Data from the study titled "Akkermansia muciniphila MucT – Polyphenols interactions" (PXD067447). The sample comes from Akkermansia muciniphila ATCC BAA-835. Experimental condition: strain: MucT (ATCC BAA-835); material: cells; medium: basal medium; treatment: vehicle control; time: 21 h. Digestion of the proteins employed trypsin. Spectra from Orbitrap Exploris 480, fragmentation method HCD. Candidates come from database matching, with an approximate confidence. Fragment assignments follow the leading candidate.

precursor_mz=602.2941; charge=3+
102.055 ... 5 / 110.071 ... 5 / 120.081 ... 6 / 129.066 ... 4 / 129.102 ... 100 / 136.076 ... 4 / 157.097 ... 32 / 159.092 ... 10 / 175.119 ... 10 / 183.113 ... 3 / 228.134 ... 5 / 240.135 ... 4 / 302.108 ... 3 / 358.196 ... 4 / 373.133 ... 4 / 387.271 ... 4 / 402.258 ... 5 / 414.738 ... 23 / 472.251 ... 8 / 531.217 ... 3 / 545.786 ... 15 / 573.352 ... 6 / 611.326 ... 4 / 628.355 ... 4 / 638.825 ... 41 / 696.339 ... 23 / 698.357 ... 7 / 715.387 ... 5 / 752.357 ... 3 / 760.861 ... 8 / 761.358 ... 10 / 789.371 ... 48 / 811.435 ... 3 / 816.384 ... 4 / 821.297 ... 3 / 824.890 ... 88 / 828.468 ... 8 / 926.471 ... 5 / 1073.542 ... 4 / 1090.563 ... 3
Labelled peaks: y_1+ +R at 175.119, y_3+ +AR at 402.258, y_5+ +PE at 628.355, y_6+ +S at 715.387, y_6++ at 358.196, y_7+ +I at 828.468, y_7++ at 414.738, y_8++ +D at 472.251, y_9+ +F at 1090.563, y_9++ at 545.786, y_10++ +W at 638.825, y_11++ +D at 696.339, y_12++ +E at 760.861, y_13++ +G at 789.371, y_14++ +A at 824.890, b_2+ +GV at 157.097, b_3+ +A at 228.134, y_5-NH3+ at 611.326, y_6-NH3+ at 698.357, y_7-NH3+ at 811.435, y_8-NH3+ at 926.471, y_9-NH3+ at 1073.542, y_14-NH3++ at 816.384, a_2+ at 129.102, internal AG at 129.066, internal AGED at 373.133, imm E at 102.055, imm F at 120.081, imm W at 159.092, y_12++ iso1 at 761.358
First choice: GVAGEDWFDISPEARR
Conf.: very strong, 99%
Next best: none
Molecular formula: C79H117N23O26
Calculated monoisotopic mass: 1803.8540 Da
Precursor mass error: +3.6 ppm
Share of listed intensity explained: 93%
Cleavages seen: 12 of 15
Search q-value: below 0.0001
Organism: Akkermansia muciniphila
Observed mass: 1803.860 Da